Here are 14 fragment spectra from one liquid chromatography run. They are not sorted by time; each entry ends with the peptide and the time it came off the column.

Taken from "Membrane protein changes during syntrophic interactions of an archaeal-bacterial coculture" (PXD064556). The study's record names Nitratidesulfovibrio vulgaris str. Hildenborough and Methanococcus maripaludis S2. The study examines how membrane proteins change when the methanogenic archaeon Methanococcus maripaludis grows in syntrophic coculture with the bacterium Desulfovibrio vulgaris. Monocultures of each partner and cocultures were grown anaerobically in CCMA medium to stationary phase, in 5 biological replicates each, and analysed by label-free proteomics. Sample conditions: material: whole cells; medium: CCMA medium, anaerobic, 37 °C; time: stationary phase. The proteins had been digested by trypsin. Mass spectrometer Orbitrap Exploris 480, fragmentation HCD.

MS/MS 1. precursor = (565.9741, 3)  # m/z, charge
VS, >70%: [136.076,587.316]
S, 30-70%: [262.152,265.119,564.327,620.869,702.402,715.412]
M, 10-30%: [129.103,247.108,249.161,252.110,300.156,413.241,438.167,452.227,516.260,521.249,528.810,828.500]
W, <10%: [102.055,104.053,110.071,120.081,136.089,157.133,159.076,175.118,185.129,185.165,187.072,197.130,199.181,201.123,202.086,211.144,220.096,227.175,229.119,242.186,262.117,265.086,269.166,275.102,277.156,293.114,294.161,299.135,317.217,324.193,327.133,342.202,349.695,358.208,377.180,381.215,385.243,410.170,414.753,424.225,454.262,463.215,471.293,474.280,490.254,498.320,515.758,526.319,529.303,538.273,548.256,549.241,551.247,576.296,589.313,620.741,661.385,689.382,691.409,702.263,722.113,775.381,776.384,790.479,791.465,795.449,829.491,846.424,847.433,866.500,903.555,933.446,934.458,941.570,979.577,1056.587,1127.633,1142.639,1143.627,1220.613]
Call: EYYLADLLKPLDSR
Reliability: 99%
Marked peaks:
175.118 → y1
262.152 → y2
377.180 → y3
490.254 → y4
587.316 → y5
294.161 → y5^2
715.412 → y6
358.208 → y6^2
828.500 → y7
414.753 → y7^2
941.570 → y8
471.293 → y8^2
1056.587 → y9
528.810 → y9^2
1127.633 → y10
564.327 → y10^2
620.869 → y11^2
702.402 → y12^2
293.114 → b2
349.695 → y6-NH3^2
275.102 → b2-H2O
438.167 → b3-H2O
551.247 → b4-H2O
102.055 → a1
265.119 → a2
157.133 → int LA-CO
159.076 → int AD-CO
185.129 → int LA
187.072 → int AD
199.181 → int LL-CO
201.123 → int DL-CO
211.144 → int PL
227.175 → int LL
229.119 → int DL
242.186 → int LK
249.161 → int YL-CO
277.156 → int YL
300.156 → int LAD
327.133 → int YY
342.202 → int DLL
413.241 → int LADL
136.076 → immonium Y
Retention time: 42.0 min

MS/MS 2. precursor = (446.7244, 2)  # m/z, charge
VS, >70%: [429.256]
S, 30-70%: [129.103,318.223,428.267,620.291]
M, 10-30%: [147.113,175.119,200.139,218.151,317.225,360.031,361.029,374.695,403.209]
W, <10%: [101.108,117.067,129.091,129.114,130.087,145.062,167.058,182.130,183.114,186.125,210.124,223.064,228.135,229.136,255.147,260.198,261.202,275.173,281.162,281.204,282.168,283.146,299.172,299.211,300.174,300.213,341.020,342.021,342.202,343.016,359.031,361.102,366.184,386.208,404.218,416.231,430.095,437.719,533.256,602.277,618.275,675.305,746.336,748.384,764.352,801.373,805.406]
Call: SGKSEEGAK
Reliability: 99%
Marked peaks:
147.113 → y1
218.151 → y2
275.173 → y3
404.218 → y4
533.256 → y5
620.291 → y6
748.384 → y7
374.695 → y7^2
805.406 → y8
403.209 → y8^2
145.062 → b2
618.275 → b6
675.305 → b7
746.336 → b8
129.103 → y1-H2O
130.087 → y1-NH3
200.139 → y2-H2O
386.208 → y4-H2O
602.277 → y6-H2O
366.184 → y7-NH3^2
255.147 → b3-H2O
117.067 → a2
437.719 → precursor-H2O^2
101.108 → immonium K
Retention time: 5.7 min

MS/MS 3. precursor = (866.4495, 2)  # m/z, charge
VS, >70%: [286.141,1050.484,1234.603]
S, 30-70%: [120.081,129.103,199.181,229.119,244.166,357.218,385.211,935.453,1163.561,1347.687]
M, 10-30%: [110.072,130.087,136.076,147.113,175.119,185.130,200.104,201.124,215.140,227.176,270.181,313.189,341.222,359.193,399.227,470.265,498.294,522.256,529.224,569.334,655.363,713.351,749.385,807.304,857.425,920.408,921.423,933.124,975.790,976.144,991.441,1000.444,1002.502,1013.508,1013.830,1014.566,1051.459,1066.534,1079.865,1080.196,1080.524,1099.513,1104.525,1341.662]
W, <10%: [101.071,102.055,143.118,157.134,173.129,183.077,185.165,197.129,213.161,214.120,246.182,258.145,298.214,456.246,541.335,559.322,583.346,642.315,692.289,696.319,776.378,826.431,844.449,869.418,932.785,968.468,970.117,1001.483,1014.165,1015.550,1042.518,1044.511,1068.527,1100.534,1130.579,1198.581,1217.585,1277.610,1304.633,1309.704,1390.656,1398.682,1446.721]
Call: VEGVIALDGENIYDPK
Reliability: 99%
Marked peaks:
147.113 → y1
244.166 → y2
359.193 → y3
522.256 → y4
749.385 → y6
935.453 → y8
1050.484 → y9
1163.561 → y10
1234.603 → y11
1347.687 → y12
229.119 → b2
286.141 → b3
385.211 → b4
498.294 → b5
569.334 → b6
129.103 → y1-H2O
130.087 → y1-NH3
1217.585 → y11-NH3
1080.524 → b11-NH3
201.124 → a2
258.145 → a3
541.335 → a6
157.134 → int IA-CO
185.130 → int IA
185.165 → int VI-CO
213.161 → int VI
270.181 → int GVI
298.214 → int IAL
341.222 → int GVIA
399.227 → int EGVI
102.055 → immonium E
136.076 → immonium Y
Retention time: 31.6 min

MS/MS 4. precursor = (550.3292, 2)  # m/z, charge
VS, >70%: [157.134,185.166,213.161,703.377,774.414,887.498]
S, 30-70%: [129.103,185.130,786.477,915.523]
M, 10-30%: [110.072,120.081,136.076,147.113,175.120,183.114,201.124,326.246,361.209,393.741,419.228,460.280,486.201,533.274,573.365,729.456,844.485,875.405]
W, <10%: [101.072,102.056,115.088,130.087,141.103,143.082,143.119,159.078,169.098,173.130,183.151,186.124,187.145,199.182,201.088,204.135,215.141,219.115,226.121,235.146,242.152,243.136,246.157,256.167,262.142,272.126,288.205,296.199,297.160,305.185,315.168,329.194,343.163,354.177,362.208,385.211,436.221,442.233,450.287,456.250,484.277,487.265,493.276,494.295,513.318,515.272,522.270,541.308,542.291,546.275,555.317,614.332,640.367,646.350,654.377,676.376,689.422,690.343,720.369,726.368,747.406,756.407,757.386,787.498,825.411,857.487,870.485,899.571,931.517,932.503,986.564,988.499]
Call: LVIAGLNGGTGK
Reliability: 99%
Marked peaks:
147.113 → y1
204.135 → y2
305.185 → y3
362.208 → y4
419.228 → y5
533.274 → y6
646.350 → y7
703.377 → y8
774.414 → y9
887.498 → y10
986.564 → y11
213.161 → b2
326.246 → b3
129.103 → y1-H2O
130.087 → y1-NH3
186.124 → y2-H2O
315.168 → y7-NH3^2
756.407 → y9-H2O
757.386 → y9-NH3
185.166 → a2
159.078 → int GT
242.152 → int IAG
Probably co-isolated: AIADGVIVVDK [z=2] - b2 185.130, b3 256.167, y2 262.142, y3 361.209, y4 460.280, y5 573.365, b7 640.367, y7 729.456, y8 844.485, y9 915.523
Retention time: 23.8 min

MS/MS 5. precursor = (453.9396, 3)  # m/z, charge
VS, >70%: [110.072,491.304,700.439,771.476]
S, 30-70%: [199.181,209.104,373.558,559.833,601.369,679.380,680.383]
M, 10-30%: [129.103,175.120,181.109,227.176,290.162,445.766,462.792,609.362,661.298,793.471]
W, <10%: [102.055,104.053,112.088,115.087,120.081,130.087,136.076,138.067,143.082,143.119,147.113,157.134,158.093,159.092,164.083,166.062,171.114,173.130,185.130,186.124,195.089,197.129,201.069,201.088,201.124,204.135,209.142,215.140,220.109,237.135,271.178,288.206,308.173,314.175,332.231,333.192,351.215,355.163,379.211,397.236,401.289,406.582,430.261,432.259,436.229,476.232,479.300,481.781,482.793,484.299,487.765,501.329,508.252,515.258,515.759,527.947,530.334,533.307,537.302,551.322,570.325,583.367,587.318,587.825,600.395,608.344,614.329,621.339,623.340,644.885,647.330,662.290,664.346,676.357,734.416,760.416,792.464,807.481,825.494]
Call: AAVHGPNLVGLRR
Reliability: 99%
Marked peaks:
175.120 → y1
501.329 → y4
600.395 → y5
462.792 → y8^2
491.304 → y9^2
559.833 → y10^2
373.558 → y10^3
609.362 → y11^2
406.582 → y11^3
644.885 → y12^2
430.261 → y12^3
143.082 → b2
379.211 → b4
436.229 → b5
647.330 → b7
760.416 → b8
158.093 → y1-NH3
484.299 → y4-NH3
583.367 → y5-NH3
482.793 → y9-NH3^2
551.322 → y10-NH3^2
115.087 → a2
351.215 → a4
110.072 → immonium H
112.088 → immonium R-NH3
Probably co-isolated: HAVAELLR [z=2] - b2 209.104, y2 288.206, b3 308.173, y3 401.289, b5 508.252, y4 530.334, y5 601.369, b6 621.339, y6 700.439, y7 771.476
Retention time: 15.5 min

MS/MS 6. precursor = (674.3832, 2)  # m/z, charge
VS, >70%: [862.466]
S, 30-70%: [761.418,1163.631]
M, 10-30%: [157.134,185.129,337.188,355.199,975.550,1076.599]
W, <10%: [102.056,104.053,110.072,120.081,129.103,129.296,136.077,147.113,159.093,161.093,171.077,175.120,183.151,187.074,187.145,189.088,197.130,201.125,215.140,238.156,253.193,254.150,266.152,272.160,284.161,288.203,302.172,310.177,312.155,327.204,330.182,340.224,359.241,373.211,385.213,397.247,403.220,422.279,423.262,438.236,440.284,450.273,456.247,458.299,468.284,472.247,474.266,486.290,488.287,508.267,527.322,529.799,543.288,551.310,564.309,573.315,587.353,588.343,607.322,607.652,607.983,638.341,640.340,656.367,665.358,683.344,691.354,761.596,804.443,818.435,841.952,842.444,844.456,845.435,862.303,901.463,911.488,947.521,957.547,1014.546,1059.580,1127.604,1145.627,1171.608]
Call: ALSTITSSLDALR
Reliability: 99%
Marked peaks:
175.120 → y1
288.203 → y2
359.241 → y3
474.266 → y4
587.353 → y5
862.466 → y8
975.550 → y9
1076.599 → y10
1163.631 → y11
185.129 → b2
272.160 → b3
373.211 → b4
486.290 → b5
844.456 → y8-H2O
845.435 → y8-NH3
957.547 → y9-H2O
1059.580 → y10-NH3
529.799 → y10-H2O^2
1145.627 → y11-H2O
573.315 → y11-H2O^2
254.150 → b3-H2O
355.199 → b4-H2O
468.284 → b5-H2O
656.367 → b7-H2O
157.134 → a2
458.299 → a5
161.093 → int ST-CO
171.077 → int ST-H2O
187.074 → int DA
187.145 → int TI-CO
189.088 → int ST
197.130 → int TI-H2O
201.125 → int LS
215.140 → int TI
284.161 → int LST-H2O
302.172 → int LST
403.220 → int STIT
Retention time: 32.8 min

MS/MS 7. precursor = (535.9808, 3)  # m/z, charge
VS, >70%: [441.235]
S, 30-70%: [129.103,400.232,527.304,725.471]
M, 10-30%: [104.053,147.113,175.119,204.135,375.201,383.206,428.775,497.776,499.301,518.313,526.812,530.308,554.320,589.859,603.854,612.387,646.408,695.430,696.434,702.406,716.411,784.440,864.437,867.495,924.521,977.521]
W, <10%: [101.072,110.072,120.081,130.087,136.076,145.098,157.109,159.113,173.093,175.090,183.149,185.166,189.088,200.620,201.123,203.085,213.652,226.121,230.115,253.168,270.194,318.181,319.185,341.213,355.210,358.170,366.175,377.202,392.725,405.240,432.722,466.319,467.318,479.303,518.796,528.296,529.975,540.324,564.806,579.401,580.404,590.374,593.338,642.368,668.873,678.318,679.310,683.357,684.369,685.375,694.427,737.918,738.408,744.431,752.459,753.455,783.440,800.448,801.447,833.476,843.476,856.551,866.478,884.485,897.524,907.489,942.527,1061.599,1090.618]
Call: LRRPGEGDIIVPQR
Reliability: 99%
Marked peaks:
175.119 → y1
400.232 → y3
200.620 → y3^2
499.301 → y4
612.387 → y5
725.471 → y6
897.524 → y8
668.873 → y12^2
270.194 → b2
213.652 → b3^2
355.210 → b6^2
441.235 → b8^2
497.776 → b9^2
554.320 → b10^2
603.854 → b11^2
716.411 → b13^2
157.109 → y1-H2O
383.206 → y3-NH3
737.918 → y13-H2O^2
738.408 → y13-NH3^2
253.168 → b2-NH3
864.437 → b8-NH3
432.722 → b8-NH3^2
977.521 → b9-NH3
529.975 → precursor-H2O^3
530.308 → precursor-NH3^3
226.121 → int PQ
101.072 → immonium Q
Probably co-isolated: RLPVLDGNGK [z=2] - y1 147.113, y2 204.135, y3 318.181, y4 375.201, b4 466.319, b5 579.401, b6 694.427
Retention time: 15.8 min

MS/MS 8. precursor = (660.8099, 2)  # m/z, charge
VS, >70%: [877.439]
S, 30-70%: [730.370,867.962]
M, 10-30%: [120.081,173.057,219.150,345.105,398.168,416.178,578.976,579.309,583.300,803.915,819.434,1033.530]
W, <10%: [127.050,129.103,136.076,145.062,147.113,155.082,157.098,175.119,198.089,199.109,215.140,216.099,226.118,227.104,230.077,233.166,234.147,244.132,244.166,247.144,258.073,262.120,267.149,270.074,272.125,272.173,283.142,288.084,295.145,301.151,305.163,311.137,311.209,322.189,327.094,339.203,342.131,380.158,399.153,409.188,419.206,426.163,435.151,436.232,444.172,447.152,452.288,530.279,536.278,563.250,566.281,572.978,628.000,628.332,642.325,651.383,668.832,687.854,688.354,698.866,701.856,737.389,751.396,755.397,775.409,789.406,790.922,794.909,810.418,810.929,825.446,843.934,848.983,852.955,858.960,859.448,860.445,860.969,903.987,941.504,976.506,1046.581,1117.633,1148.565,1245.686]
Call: DGDGVFFFNFR
Reliability: 99%
Marked peaks:
175.119 → y1
322.189 → y2
436.232 → y3
583.300 → y4
730.370 → y5
877.439 → y6
976.506 → y7
1033.530 → y8
1148.565 → y9
173.057 → b2
288.084 → b3
345.105 → b4
444.172 → b5
305.163 → y2-NH3
419.206 → y3-NH3
270.074 → b3-H2O
327.094 → b4-H2O
426.163 → b5-H2O
145.062 → a2
416.178 → a5
129.103 → int GV-CO
157.098 → int GV
219.150 → int VF-CO
230.077 → int GDG
247.144 → int VF
262.120 → int FN
267.149 → int FF-CO
272.125 → int DGV
295.145 → int FF
409.188 → int FFN
120.081 → immonium F
Retention time: 45.3 min

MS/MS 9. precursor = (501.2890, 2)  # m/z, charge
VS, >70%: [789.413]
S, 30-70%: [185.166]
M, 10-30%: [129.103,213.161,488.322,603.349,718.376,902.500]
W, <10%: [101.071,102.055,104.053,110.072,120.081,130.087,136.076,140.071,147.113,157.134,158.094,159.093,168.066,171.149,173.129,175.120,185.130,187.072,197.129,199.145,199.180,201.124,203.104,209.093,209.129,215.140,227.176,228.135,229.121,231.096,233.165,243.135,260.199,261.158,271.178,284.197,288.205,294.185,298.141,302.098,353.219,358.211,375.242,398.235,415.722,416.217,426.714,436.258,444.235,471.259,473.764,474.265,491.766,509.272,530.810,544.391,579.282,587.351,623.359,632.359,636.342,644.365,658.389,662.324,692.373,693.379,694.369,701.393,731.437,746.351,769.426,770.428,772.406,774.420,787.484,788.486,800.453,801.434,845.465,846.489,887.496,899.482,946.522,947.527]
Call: VLADDLSLR
Reliability: 99%
Marked peaks:
175.120 → y1
288.205 → y2
488.322 → y4
603.349 → y5
718.376 → y6
789.413 → y7
902.500 → y8
213.161 → b2
284.197 → b3
158.094 → y1-NH3
271.178 → y2-NH3
358.211 → y3-NH3
185.166 → a2
157.134 → int LA-CO
173.129 → int LS-CO
185.130 → int LA
187.072 → int AD
201.124 → int LS
229.121 → int DL
302.098 → int ADD
Retention time: 25.6 min

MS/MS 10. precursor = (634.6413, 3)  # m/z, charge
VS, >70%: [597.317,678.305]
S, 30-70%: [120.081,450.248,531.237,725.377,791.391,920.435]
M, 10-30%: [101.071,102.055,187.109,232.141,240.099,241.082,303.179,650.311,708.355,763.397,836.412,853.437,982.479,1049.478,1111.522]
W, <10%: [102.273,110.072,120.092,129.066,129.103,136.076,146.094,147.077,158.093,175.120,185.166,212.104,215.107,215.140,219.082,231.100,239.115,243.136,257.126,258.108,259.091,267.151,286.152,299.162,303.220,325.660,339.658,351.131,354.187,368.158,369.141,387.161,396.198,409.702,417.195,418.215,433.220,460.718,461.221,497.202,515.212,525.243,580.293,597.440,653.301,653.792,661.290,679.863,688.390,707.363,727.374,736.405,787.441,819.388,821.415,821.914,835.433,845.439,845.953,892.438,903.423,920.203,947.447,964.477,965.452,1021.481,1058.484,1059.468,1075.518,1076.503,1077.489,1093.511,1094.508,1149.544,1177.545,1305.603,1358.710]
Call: RMENFIEEQQFFAGR
Reliability: 99%
Marked peaks:
175.120 → y1
232.141 → y2
303.179 → y3
450.248 → y4
597.317 → y5
299.162 → y5^2
725.377 → y6
853.437 → y7
982.479 → y8
1111.522 → y9
417.195 → b3
531.237 → b4
678.305 → b5
339.658 → b5^2
791.391 → b6
396.198 → b6^2
920.435 → b7
460.718 → b7^2
1049.478 → b8
525.243 → b8^2
1177.545 → b9
1305.603 → b10
653.301 → b10^2
158.093 → y1-NH3
286.152 → y3-NH3
433.220 → y4-NH3
580.293 → y5-NH3
708.355 → y6-NH3
836.412 → y7-NH3
964.477 → y8-H2O
965.452 → y8-NH3
1093.511 → y9-H2O
650.311 → a5
763.397 → a6
892.438 → a7
1021.481 → a8
1149.544 → a9
129.066 → int AG
215.140 → int IE-CO
231.100 → int EE-CO
240.099 → int EQ-H2O
241.082 → int EE-H2O
243.136 → int IE
257.126 → int QQ
258.108 → int EQ
259.091 → int EE
515.212 → int EEQQ
101.071 → immonium Q
102.055 → immonium E
120.081 → immonium F
461.221 → b7^2+i
Retention time: 31.7 min

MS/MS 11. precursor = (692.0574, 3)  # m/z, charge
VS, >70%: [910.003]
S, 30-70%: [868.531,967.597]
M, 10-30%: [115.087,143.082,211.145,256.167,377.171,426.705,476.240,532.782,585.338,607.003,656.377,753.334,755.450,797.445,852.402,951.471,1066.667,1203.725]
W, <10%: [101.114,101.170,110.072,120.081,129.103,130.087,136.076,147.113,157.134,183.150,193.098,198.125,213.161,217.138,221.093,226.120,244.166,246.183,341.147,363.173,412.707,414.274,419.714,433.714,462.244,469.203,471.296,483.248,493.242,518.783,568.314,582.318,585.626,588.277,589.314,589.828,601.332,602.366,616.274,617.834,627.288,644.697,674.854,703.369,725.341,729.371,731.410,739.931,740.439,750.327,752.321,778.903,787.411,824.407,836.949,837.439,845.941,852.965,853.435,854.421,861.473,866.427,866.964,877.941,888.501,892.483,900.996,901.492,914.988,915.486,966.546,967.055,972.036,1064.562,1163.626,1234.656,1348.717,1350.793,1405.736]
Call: AALPQDQFHVVLVANGPAVK
Reliability: 99%
Marked peaks:
147.113 → y1
246.183 → y2
414.274 → y4
471.296 → y5
585.338 → y6
656.377 → y7
755.450 → y8
868.531 → y9
967.597 → y10
1066.667 → y11
1203.725 → y12
602.366 → y12^2
1350.793 → y13
739.931 → y14^2
797.445 → y15^2
861.473 → y16^2
910.003 → y17^2
607.003 → y17^3
966.546 → y18^2
644.697 → y18^3
143.082 → b2
256.167 → b3
914.988 → b18^2
129.103 → y1-H2O
130.087 → y1-NH3
568.314 → y6-NH3
731.410 → y14-NH3^2
852.965 → y16-NH3^2
900.996 → y17-H2O^2
901.492 → y17-NH3^2
853.435 → b8-H2O
115.087 → a2
183.150 → int LP-CO
198.125 → int PQ-CO
211.145 → int LP
213.161 → int VL
226.120 → int PQ
341.147 → int PQD
469.203 → int PQDQ
616.274 → int PQDQF
753.334 → int PQDQFH
110.072 → immonium H
120.081 → immonium F
740.439 → y14^2+i
915.486 → b18^2+i
967.055 → y18^2+i
Retention time: 29.5 min

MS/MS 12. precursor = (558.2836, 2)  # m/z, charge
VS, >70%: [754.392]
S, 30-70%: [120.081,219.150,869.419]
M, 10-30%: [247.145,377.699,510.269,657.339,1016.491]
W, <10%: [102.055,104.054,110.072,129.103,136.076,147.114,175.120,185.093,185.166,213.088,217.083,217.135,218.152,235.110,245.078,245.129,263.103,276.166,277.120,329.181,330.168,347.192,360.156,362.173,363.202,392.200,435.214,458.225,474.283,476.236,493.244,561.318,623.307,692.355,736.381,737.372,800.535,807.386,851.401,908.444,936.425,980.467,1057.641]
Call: VFDPFFSTR
Reliability: 99%
Marked peaks:
175.120 → y1
276.166 → y2
363.202 → y3
510.269 → y4
657.339 → y5
754.392 → y6
377.699 → y6^2
869.419 → y7
435.214 → y7^2
1016.491 → y8
247.145 → b2
362.173 → b3
493.244 → y4-NH3
736.381 → y6-H2O
737.372 → y6-NH3
851.401 → y7-H2O
219.150 → a2
185.093 → int DP-CO
213.088 → int DP
217.135 → int PF-CO
235.110 → int FS
245.129 → int PF
263.103 → int FD
360.156 → int FDP
392.200 → int PFF
120.081 → immonium F
Retention time: 35.4 min

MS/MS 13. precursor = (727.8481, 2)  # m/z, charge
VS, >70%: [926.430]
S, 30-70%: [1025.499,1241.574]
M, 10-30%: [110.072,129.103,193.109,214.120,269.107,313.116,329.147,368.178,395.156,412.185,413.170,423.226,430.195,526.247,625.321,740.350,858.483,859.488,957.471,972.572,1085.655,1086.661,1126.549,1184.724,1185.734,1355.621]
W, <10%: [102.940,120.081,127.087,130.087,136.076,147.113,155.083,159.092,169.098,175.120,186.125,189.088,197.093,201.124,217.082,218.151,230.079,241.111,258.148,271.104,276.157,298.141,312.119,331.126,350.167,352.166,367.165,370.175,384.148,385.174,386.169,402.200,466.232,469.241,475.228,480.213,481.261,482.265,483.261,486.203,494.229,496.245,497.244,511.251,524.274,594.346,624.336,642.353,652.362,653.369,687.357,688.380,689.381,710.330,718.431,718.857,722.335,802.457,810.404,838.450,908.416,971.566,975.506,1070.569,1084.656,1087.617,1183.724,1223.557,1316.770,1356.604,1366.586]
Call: VNDTVWDTTFEK
Reliability: 99%
Marked peaks:
147.113 → y1
276.157 → y2
423.226 → y3
524.274 → y4
625.321 → y5
740.350 → y6
926.430 → y7
1025.499 → y8
1126.549 → y9
1241.574 → y10
1355.621 → y11
214.120 → b2
329.147 → b3
430.195 → b4
129.103 → y1-H2O
130.087 → y1-NH3
258.148 → y2-H2O
722.335 → y6-H2O
908.416 → y7-H2O
1223.557 → y10-H2O
197.093 → b2-NH3
312.119 → b3-NH3
412.185 → b4-H2O
413.170 → b4-NH3
511.251 → b5-H2O
186.125 → a2
402.200 → a4
189.088 → int DT-CO
201.124 → int TV
217.082 → int DT
230.079 → int ND
313.116 → int NDT-H2O
331.126 → int NDT
120.081 → immonium F
159.092 → immonium W
Probably co-isolated: HMVLLGIGGSALGAR [z=2] - y1 175.120, b2 269.107, b3 368.178, b4 481.261, b5 594.346, y8 688.380, y10 858.483, y11 971.566, y12 1084.656, y13 1183.724
Retention time: 29.6 min

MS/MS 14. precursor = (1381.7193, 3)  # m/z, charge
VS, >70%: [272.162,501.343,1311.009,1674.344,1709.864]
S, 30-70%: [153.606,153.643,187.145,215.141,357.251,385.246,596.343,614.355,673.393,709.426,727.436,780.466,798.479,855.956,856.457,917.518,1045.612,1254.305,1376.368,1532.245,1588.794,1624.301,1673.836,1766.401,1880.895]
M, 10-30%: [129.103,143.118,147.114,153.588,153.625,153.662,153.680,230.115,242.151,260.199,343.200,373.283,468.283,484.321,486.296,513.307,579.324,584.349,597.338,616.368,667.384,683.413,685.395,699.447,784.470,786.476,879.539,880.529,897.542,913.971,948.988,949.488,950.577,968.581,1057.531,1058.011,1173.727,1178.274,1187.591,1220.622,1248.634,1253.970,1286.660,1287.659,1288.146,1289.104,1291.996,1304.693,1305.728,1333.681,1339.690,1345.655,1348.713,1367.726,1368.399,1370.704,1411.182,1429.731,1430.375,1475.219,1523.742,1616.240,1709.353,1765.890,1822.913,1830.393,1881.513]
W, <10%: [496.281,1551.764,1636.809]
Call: TLGITQLAVAINKMDTVNFSEADYNEMKKMLGDQLLK
Reliability: 99%
Marked peaks:
147.114 → y1
260.199 → y2
373.283 → y3
187.145 → y3^2
501.343 → y4
616.368 → y5
673.393 → y6
786.476 → y7
917.518 → y8
1045.612 → y9
855.956 → y14^2
948.988 → y16^2
1187.591 → y20^2
215.141 → b2
272.162 → b3
385.246 → b4
486.296 → b5
614.355 → b6
727.436 → b7
798.479 → b8
897.542 → b9
968.581 → b10
129.103 → y1-H2O
484.321 → y4-NH3
468.283 → b5-H2O
596.343 → b6-H2O
709.426 → b7-H2O
780.466 → b8-H2O
879.539 → b9-H2O
880.529 → b9-NH3
950.577 → b10-H2O
357.251 → a4
699.447 → a7
242.151 → int AVA
343.200 → int ITQ
856.457 → y14^2+i
949.488 → y16^2+i
Retention time: 49.4 min